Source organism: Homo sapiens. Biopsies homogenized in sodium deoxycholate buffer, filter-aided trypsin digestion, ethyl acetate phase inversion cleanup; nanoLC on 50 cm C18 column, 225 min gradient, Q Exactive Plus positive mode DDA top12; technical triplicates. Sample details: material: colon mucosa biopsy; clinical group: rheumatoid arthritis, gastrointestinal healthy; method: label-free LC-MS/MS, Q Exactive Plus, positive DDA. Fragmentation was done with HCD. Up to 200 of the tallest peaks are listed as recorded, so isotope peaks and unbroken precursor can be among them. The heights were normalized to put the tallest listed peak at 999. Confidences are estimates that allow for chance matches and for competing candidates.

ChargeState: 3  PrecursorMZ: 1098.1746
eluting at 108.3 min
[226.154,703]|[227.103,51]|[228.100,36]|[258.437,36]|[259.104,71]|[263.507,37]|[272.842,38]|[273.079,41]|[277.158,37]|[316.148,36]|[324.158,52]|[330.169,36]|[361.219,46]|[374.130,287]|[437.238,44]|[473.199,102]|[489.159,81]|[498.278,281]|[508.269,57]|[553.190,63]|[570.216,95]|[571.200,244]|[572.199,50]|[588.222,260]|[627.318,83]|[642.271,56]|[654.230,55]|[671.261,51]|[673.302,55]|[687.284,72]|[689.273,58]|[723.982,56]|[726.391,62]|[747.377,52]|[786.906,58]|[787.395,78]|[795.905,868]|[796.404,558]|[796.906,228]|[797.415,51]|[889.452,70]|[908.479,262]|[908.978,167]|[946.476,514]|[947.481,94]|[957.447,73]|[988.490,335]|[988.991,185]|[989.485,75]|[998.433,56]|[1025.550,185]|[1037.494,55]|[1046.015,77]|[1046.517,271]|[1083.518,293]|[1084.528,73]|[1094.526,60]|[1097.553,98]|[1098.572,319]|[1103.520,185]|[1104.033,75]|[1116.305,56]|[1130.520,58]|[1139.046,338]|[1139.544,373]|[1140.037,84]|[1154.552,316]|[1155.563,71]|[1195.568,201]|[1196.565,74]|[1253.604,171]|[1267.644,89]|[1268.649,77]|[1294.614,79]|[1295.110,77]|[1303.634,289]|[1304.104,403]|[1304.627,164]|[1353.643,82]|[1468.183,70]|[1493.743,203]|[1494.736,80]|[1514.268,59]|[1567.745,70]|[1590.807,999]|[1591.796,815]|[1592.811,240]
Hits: {"DSGNDVTDIADDGC(cam)PK(ac)PPEIAHGYVEHSVR": 0.90}
Modified residues: carbamidomethylation on C14 and acetylation on K16; Molecular formula: C138H210N40O52S; Precursor mass error: +8.5 ppm; Matched intensity: 46%; Backbone bonds with an ion: 15 of 29
Assignments: 227.103 is internal PE; 259.104 is internal SGN; 316.148 is internal DVT; 361.219 is y3; 374.130 is b4; 437.238 is internal PPEI; 489.159 is b5; 498.278 is y4; 570.216 is b6-H2O; 571.200 is b6-NH3; 572.199 is b6-NH3 13C; 588.222 is b6; 627.318 is y5; 671.261 is b7-H2O; 689.273 is b7; 726.391 is y6; 747.377 is y13 2+; 786.906 is y14-H2O 2+; 787.395 is y14-NH3 2+; 795.905 is y14 2+; 796.404 is y14 2+ 13C; 796.906 is y14 2+ 13C2; 797.415 is y14 2+ 13C3; 889.452 is y7; 946.476 is y8; 947.481 is y8 13C; 1083.518 is y9; 1084.528 is y9 13C; 1154.552 is y10; 1155.563 is y10 13C; 1267.644 is y11; 1268.649 is y11 13C; 1493.743 is y13; 1494.736 is y13 13C; 1590.807 is y14